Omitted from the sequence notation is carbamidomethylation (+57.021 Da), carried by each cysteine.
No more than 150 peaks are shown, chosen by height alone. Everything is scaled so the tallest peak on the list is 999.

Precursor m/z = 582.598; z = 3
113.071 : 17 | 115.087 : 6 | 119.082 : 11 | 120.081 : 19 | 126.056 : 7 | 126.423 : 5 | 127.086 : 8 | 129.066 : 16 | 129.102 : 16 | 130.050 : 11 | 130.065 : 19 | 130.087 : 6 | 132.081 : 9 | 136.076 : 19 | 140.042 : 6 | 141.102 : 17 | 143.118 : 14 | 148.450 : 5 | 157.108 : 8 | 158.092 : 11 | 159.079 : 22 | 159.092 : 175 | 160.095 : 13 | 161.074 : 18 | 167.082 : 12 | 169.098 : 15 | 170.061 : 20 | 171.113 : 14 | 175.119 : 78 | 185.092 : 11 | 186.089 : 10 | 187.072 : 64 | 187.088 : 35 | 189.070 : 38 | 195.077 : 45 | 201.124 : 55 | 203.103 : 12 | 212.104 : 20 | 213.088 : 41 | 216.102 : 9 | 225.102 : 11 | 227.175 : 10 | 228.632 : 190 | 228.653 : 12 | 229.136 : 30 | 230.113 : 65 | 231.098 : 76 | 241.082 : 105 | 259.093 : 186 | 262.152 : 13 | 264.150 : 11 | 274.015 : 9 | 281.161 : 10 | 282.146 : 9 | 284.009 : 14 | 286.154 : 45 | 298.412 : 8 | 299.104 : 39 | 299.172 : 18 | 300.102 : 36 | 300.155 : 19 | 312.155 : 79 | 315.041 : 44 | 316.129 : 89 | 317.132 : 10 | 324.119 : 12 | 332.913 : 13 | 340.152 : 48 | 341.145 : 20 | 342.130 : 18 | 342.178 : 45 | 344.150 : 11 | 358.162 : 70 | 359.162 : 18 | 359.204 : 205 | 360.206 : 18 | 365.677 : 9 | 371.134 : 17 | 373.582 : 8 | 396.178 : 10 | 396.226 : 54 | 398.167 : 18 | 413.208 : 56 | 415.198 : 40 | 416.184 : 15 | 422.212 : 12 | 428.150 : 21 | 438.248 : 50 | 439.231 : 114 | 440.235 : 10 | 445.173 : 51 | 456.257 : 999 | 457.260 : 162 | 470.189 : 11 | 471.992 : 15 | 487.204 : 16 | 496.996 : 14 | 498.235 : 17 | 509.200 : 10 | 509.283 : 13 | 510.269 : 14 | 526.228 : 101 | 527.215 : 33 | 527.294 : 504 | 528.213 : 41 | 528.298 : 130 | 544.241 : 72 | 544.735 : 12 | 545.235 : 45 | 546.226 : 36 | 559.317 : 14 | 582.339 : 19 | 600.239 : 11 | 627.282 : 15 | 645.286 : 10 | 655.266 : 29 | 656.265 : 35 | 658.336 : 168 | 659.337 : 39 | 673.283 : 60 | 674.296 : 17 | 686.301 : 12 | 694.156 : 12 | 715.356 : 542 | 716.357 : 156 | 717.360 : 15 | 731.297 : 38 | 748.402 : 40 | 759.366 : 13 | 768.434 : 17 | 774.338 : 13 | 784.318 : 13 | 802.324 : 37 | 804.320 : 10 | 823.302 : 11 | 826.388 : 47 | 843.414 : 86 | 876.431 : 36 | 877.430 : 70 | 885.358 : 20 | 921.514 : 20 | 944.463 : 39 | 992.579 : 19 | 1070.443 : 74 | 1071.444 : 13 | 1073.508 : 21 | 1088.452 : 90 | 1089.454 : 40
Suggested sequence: Q[+0.9840]EVWEETQGMAPPSR - near certain, 99%
Mods: deamidation on Q1
Monoisotopic mass: 1744.7726 Da
Matched intensity: 77%
Bonds covered: 13 of 14
Protein's organism: Homo sapiens
Residues whose order the peaks leave open: Q1-E2
Assignments:
| m/z | ion |
|---|---|
| 141.102 | int AP-CO |
| 157.108 | y1-H2O |
| 158.092 | y1-NH3 |
| 159.092 | imm(W) |
| 160.095 | imm(W)+i |
| 161.074 | int GM-CO |
| 167.082 | int PS-H2O |
| 169.098 | int AP |
| 175.119 | y1 |
| 185.092 | int PS |
| 186.089 | int QG |
| 189.070 | int GM |
| 212.104 | int TQ-H2O |
| 228.632 | y4^2 |
| 229.136 | y4^2+i |
| 230.113 | int TQ |
| 231.098 | a2 |
| 241.082 | b2-H2O |
| 259.093 | b2 |
| 262.152 | y2 |
| 264.150 | y5^2 |
| 282.146 | int PPS |
| 286.154 | int VW |
| 316.129 | int WE |
| 317.132 | int WE+i |
| 340.152 | b3-H2O |
| 342.178 | y3-NH3 |
| 358.162 | b3 |
| 359.162 | b3+i |
| 359.204 | y3 |
| 360.206 | y3+i |
| 413.208 | y8-H2O^2 |
| 415.198 | int EVW |
| 422.212 | y8^2 |
| 438.248 | y4-H2O |
| 439.231 | y4-NH3 |
| 440.235 | y4-NH3+i |
| 445.173 | int WEE |
| 456.257 | y4 |
| 457.260 | y4+i |
| 509.283 | y5-H2O |
| 510.269 | y5-NH3 |
| 526.228 | b4-H2O |
| 527.215 | b4-NH3 |
| 527.294 | y5 |
| 528.298 | y5+i |
| 544.241 | b4 |
| 645.286 | a5 |
| 655.266 | b5-H2O |
| 658.336 | y6 |
| 659.337 | y6+i |
| 673.283 | b5 |
| 686.301 | y12-NH3^2 |
| 715.356 | y7 |
| 716.357 | y7+i |
| 717.360 | y7+2i |
| 784.318 | b6-H2O |
| 802.324 | b6 |
| 826.388 | y8-NH3 |
| 843.414 | y8 |
| 885.358 | b7-H2O |
| 944.463 | y9 |
| 1070.443 | b9-H2O |
| 1071.444 | b9-H2O+i |
| 1073.508 | y10 |
| 1088.452 | b9 |
| 1089.454 | b9+i |

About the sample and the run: Sample origin: Homo sapiens. Fragmentation used: HCD.